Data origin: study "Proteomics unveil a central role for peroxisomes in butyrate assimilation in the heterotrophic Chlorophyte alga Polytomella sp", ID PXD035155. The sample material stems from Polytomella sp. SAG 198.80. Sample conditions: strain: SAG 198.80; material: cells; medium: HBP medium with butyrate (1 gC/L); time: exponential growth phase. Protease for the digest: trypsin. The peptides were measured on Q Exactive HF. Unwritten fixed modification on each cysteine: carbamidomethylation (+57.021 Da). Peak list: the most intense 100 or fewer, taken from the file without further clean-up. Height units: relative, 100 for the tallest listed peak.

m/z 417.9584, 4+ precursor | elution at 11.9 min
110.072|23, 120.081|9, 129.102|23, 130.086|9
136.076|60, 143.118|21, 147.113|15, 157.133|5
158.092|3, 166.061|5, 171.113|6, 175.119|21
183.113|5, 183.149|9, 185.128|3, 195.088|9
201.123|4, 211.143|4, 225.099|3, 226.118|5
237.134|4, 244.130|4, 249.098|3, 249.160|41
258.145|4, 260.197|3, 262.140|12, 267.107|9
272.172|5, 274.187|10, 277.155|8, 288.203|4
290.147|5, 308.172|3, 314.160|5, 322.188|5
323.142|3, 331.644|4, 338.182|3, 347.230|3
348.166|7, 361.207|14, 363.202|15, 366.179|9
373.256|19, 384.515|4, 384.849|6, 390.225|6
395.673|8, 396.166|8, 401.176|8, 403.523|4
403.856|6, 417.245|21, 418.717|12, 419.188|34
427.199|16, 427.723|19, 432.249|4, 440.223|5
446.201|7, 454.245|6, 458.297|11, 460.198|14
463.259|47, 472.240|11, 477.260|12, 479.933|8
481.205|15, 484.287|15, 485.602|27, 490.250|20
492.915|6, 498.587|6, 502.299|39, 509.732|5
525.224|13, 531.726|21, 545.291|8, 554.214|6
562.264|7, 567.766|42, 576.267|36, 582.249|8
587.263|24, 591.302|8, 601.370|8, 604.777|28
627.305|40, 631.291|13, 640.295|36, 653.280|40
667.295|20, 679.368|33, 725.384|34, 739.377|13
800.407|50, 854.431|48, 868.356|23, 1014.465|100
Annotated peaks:
  147.11 y1 +K
  262.14 y2 +D
  361.21 y3 +V
  490.25 y4 +E
  627.31 y5 +H
  314.16 y5 2+
  1014.47 y9
  576.27 y10 2+ +H
  384.52 y10 3+
  604.78 y11 2+ +G
  403.52 y11 3+
  640.30 y12 2+ +A
  427.20 y12 3+
  277.16 b2 +LY
  129.10 y1-H2O
  130.09 y1-NH3
  244.13 y2-H2O
  472.24 y4-H2O
  631.29 y12-H2O 2+
  249.16 a2
  308.17 AVH internal
  348.17 VHE-H2O internal
  366.18 VHE internal
  481.21 HEVD internal
  110.07 imm H
  136.08 imm Y
  403.86 y11 3+ isotope
Leading candidate: LYLAGHGCAVHEVDK
Reliability: 95%
Next best: n/a
PTMs: only the fixed ones | Monoisotopic mass: 1667.8090 Da | Precursor mass error: -2.7 ppm | Bond coverage: 10 of 14 | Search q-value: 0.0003 | From protein: SAM domain-containing protein (PPAR00522_LOCUS8992, A0A7S0UYY4) | Location: 505-519 | Measured neutral mass: 1667.804 Da | Residues whose order the peaks leave open: L1-Y2, G7-V10